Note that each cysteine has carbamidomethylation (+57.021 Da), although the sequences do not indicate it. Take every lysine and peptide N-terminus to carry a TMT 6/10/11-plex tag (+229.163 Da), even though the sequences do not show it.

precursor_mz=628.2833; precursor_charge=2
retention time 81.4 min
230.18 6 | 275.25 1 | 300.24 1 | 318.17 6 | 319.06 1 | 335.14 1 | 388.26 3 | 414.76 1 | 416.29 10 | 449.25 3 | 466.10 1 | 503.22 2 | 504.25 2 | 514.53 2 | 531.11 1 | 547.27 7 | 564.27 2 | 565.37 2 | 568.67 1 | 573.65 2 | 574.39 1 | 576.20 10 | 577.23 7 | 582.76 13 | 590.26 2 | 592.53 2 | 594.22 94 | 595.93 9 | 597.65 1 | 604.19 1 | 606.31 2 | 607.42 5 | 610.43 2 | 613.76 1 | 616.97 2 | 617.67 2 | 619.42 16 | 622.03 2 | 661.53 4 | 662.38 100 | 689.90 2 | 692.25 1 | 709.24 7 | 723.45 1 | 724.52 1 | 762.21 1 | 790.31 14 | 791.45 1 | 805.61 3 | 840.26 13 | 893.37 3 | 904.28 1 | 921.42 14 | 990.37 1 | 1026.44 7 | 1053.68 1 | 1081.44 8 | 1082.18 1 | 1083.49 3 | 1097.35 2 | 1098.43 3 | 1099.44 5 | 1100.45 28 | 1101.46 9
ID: WMDQMCR
Match probability: 99%
Molecular formula: C49[13C]4H83N14[15N]O14S3
Precursor mass error: +0.8 ppm
Matched intensity: 67%
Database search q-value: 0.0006
Protein: T-complex protein 1 subunit gamma (PAPYR_254, A0ABQ8UV95)
Residues: 170-176
Taxon: Paratrimastix pyriformis
Neutral mass: 1254.552 Da
Order taken from the database: none
Matched peaks: 662.38 -> b3, 594.22 -> y4, 619.42 -> prec-H2O²⁺, 790.31 -> b4, 921.42 -> b5, 840.26 -> y6, 576.20 -> y4-H2O, 416.29 -> b1, 1081.44 -> b6, 709.24 -> y5, 547.27 -> b2, 318.17 -> y2-NH3, 449.25 -> y3-NH3, 388.26 -> a1, 893.37 -> a5, 791.45 -> b4 M+1

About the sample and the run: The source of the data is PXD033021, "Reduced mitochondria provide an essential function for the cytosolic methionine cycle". Organism: Paratrimastix pyriformis. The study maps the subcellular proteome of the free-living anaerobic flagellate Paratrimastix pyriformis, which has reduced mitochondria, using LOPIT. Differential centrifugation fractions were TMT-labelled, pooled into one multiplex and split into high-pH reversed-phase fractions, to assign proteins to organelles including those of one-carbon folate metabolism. Experimental condition: material: cells; tmt channels: differential centrifugation subcellular fractions (LOPIT). The sample was digested using trypsin. Recorded with CID fragmentation (instrument: Orbitrap Fusion). Fragments were measured at unit resolution, so match them within 0.5 m/z.